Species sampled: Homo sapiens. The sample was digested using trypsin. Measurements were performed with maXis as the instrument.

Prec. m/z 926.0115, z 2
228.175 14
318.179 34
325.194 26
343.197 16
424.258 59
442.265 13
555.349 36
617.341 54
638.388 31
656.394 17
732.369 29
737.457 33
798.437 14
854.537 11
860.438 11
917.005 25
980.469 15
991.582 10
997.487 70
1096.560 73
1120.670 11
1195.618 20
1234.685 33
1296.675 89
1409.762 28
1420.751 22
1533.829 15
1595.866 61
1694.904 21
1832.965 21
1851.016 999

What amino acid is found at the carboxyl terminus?
Lysine (K)

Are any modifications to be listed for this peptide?
Yep: carbamidomethylation on the N-terminus.

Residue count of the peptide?
Number of residues: 16.

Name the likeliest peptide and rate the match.
1. (cam)-VVSVLTVVHQDWLNGK (0.85)

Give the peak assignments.
a2 (228.175); y3 (318.179); b3 (343.197); b4-H2O (424.258); b4 (442.265); b5 (555.349); y5 (617.341); b6-H2O (638.388); b6 (656.394); y6 (732.369); b7-H2O (737.457); y14++ (798.437); b8 (854.537); y7 (860.438); p-H2O++ (917.005); y8-NH3 (980.469); b9 (991.582); y8 (997.487); y9 (1096.560); y10 (1195.618); b11 (1234.685); y11 (1296.675); y12 (1409.762); b12 (1420.751); b13 (1533.829); y14 (1595.866); y15 (1694.904); p (1851.016)

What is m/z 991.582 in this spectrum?
mz=991.582; ion=b9; description=the first 9 residues (VVSVLTVVH), charge 1+

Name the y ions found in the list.
y3, y5, y6, y7, y8, y9, y10, y11, y12, y14 and y15.

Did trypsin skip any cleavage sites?
Missed sites: 0.

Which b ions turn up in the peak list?
b3, b4, b5, b6, b8, b9, b11, b12 and b13.